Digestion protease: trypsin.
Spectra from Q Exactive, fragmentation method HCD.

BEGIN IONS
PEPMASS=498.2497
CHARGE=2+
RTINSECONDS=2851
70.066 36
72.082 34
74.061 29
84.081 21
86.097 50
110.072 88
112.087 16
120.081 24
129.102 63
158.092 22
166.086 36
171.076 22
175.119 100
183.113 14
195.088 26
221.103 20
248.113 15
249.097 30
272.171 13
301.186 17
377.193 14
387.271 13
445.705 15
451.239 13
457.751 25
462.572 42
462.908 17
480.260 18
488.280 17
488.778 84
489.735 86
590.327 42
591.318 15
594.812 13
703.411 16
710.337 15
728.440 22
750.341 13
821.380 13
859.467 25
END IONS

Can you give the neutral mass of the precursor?
From (m/z − 1.00728) × 2 we get 994.485 Da.

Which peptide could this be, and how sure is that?
REETSFAR 0.99

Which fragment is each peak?
74.061  Imm-T
112.087  Imm-R-NH3
120.081  Imm-F
158.092  y1-NH3
175.119  y1
480.260  y4
489.735  precursor-NH3^2
710.337  y6
750.341  b6
821.380  b7

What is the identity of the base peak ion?
The annotation at m/z 175.119 is y1, which stands for the last residue (R), charge 1+.

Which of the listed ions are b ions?
b6 and b7.

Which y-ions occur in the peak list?
y1, y4 and y6.